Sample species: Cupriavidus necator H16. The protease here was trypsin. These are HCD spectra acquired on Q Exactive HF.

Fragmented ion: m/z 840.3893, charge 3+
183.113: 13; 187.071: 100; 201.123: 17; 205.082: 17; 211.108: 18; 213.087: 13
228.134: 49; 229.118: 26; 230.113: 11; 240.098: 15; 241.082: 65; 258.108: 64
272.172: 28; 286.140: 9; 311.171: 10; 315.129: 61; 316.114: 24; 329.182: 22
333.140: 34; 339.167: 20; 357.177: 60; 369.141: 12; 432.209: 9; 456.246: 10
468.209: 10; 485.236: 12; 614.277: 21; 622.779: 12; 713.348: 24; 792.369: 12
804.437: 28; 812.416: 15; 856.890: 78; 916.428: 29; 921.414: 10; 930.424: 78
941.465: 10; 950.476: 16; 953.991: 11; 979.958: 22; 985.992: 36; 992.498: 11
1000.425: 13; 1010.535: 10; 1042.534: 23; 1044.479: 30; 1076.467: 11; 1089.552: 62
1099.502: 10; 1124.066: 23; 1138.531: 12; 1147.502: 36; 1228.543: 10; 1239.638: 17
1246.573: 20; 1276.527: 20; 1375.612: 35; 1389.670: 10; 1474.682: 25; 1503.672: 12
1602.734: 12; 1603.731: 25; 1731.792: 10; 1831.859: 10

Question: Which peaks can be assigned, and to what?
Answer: 187.071 -> b2; 201.123 -> EV-CO internal; 205.082 -> y2; 211.108 -> EV-H2O internal; 228.134 -> VQ internal; 229.118 -> EV internal; 230.113 -> a3; 240.098 -> b3-H2O; 241.082 -> b3-NH3; 258.108 -> b3; 286.140 -> N[+0.9840]AV internal; 315.129 -> y3-H2O; 316.114 -> y3-NH3; 329.182 -> a4; 333.140 -> y3; 339.167 -> b4-H2O; 357.177 -> b4; 432.209 -> y4; 456.246 -> VQEV internal; 468.209 -> b5-NH3; 485.236 -> b5; 614.277 -> b6; 713.348 -> b7; 792.369 -> b16^2+; 812.416 -> b8; 856.890 -> b17^2+; 921.414 -> b18-H2O^2+; 930.424 -> b18^2+; 941.465 -> b9; 979.958 -> b19^2+; 1044.479 -> b20^2+; 1239.638 -> b12

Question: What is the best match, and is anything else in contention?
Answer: AN[+0.9840]AVQEVVEAARGGDDEFVEVQEG
Confidence in the match: strong

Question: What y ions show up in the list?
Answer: y2, y3 and y4.

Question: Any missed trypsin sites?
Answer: 1 found, after R12.

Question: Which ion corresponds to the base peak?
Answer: Peak at m/z 187.071, assigned b2: the first 2 residues (AN), charge 1+.

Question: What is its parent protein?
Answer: Small ribosomal subunit protein uS2 (rpsB, Q0KA16), residues 225 to 248.